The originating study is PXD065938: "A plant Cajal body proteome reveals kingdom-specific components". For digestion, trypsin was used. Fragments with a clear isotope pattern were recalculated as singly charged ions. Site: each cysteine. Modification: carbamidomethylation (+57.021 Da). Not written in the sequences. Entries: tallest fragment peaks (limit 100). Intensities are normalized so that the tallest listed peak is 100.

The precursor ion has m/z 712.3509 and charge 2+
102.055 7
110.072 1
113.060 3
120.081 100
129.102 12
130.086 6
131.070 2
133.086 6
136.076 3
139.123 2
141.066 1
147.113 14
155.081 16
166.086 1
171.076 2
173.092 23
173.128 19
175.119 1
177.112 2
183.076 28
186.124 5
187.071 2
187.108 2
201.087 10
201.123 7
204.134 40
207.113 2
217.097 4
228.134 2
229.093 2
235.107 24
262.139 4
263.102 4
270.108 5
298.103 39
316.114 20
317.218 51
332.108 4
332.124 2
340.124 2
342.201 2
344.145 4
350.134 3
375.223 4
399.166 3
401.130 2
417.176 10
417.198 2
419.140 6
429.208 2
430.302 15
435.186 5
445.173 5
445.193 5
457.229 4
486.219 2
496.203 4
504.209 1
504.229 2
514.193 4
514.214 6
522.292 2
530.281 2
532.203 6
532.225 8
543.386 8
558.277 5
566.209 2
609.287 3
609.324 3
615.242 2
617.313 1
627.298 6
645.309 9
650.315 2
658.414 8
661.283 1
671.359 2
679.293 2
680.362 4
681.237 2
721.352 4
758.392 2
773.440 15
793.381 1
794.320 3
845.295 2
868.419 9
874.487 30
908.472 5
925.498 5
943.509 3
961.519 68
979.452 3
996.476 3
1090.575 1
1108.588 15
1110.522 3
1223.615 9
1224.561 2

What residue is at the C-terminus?
K (lysine).

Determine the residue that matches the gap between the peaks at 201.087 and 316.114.
The gap comes to 115.027. The residue that fits is aspartate (D), residue mass 115.027.

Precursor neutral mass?
With 1.00728 as the proton mass, (m/z − 1.00728) × 2 = 1422.687 Da.

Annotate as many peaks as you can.
102.055  a1
120.081  imm(F)
129.102  y1-H2O
130.086  y1-NH3
147.113  y1
173.092  a2
183.076  b2-H2O
186.124  y2-H2O
187.071  int(AD)
187.108  y2-NH3
201.087  b2
204.134  y2
207.113  int(FS-CO)
217.097  int(FS-H2O)
235.107  int(FS)
263.102  int(DF)
298.103  b3-H2O
316.114  b3
317.218  y3
332.108  int(TDD)
332.124  int(DFS-H2O)
342.201  int(DLI)
344.145  int(DDL)
350.134  int(DFS)
419.140  int(STDD)
430.302  y4
445.173  b4-H2O
445.193  int(TDDL)
457.229  int(DDLI)
532.203  b5-H2O
543.386  y5
658.414  y6
773.440  y7
874.487  y8
943.509  y9-H2O
961.519  y9
1090.575  y10-H2O
1108.588  y10
1223.615  y11

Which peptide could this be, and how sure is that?
EADFSTDDLILGK
Reliability: confident
Also possible: nothing close

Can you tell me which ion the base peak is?
That's imm(F) at m/z 120.081, in other words the immonium ion of phenylalanine.